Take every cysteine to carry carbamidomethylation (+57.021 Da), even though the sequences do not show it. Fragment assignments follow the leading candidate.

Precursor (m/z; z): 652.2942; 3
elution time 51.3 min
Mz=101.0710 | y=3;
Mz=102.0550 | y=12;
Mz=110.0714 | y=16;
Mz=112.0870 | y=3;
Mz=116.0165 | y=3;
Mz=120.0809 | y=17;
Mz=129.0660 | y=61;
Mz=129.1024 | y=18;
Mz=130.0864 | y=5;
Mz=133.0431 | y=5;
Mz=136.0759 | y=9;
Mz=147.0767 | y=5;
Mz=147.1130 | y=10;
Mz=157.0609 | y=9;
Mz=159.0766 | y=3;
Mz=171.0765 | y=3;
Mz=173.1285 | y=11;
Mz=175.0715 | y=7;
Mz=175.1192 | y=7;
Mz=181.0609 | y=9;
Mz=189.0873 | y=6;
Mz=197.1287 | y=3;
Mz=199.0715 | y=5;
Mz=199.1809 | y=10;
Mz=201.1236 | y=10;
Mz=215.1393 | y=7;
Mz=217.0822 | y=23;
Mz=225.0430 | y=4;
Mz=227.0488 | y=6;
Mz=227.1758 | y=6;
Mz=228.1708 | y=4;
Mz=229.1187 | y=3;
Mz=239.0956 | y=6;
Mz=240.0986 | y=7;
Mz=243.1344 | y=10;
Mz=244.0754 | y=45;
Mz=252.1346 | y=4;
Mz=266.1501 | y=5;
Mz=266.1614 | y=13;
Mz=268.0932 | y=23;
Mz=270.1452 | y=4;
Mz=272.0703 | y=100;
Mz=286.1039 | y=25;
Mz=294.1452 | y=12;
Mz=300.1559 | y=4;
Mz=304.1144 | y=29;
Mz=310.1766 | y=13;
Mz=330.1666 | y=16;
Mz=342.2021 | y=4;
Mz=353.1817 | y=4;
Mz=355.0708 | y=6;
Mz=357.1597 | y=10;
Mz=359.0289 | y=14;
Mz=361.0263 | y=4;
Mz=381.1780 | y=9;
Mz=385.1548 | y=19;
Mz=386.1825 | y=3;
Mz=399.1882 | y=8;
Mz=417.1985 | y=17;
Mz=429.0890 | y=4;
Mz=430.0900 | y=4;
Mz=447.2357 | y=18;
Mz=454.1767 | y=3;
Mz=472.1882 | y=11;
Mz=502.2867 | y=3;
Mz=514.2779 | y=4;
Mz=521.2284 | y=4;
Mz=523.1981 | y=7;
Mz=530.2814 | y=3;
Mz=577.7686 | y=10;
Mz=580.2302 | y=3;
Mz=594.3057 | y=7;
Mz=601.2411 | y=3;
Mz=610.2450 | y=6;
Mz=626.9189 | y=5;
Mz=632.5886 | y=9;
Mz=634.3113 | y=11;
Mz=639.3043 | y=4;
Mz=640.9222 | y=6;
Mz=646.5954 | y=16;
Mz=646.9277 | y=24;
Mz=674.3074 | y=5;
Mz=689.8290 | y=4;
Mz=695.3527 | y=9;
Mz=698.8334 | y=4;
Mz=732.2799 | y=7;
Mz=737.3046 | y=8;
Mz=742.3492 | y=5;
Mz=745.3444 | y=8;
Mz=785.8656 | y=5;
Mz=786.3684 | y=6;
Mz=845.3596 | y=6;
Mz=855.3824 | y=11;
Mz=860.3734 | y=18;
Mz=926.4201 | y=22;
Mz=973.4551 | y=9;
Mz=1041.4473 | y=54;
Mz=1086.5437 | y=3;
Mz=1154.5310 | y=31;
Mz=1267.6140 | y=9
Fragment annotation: 310.1766 [y2 +KY] | 447.2357 [y3 +H] | 594.3057 [y4 +F] | 695.3527 [y5 +T] | 855.3824 [y6 +C] | 926.4201 [y7 +A] | 1041.4473 [y8 +D] | 521.2284 [y8^2] | 1154.5310 [y9 +L] | 577.7686 [y9^2] | 1267.6140 [y10 +L] | 634.3113 [y10^2] | 698.8334 [y11^2 +E] | 742.3492 [y12^2 +S] | 785.8656 [y13^2 +S] | 272.0703 [b2 +[-17.0265]-QC] | 385.1548 [b3 +L] | 472.1882 [b4 +S] | 147.0767 [y2-NH3^2] | 689.8290 [y11-H2O^2] | 454.1767 [b4-H2O] | 244.0754 [a2] | 357.1597 [a3] | 157.0609 [internal SS-H2O] | 173.1285 [internal LS-CO] | 175.0715 [internal SS] | 189.0873 [internal SE-CO] | 199.0715 [internal SE-H2O] | 199.1809 [internal LL-CO] | 201.1236 [internal LS] | 215.1393 [internal EL-CO] | 217.0822 [internal SE] | 227.1758 [internal LL] | 229.1187 [internal LD] | 243.1344 [internal EL] | 266.1614 [internal HK] | 286.1039 [internal SSE-H2O] | 300.1559 [internal LDA] | 304.1144 [internal SSE] | 330.1666 [internal SEL] | 342.2021 [internal LLD] | 386.1825 [internal TFH] | 417.1985 [internal LSSE] | 514.2779 [internal TFHK] | 101.0710 [imm(Q)] | 102.0550 [imm(E)] | 110.0714 [imm(H)] | 120.0809 [imm(F)] | 133.0431 [imm(C(cam))] | 136.0759 [imm(Y)] | 786.3684 [y13^2 M+1]
Peptide call: [-17.0265]-QCLSSELLDACTFHKY
Match confidence: near certain
Mods: cyclisation to pyroglutamate on the N-terminus; Monoisotopic mass: 1953.8601 Da; Precursor mass error: +0.4 ppm; Bond coverage: 13 of 15; Protein: Inhibitor of carbonic anhydrase (Inhca, Q9DBD0); Residues: 685-700; Neutral mass: 1953.861 Da; Residues the ladder does not order: Q1-C2, K15-Y16

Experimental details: The sample is from Mus musculus. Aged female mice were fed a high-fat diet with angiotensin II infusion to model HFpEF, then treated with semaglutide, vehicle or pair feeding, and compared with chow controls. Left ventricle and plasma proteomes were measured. The sample: material: blood plasma. Enzyme: trypsin. Peptide fragmentation: HCD.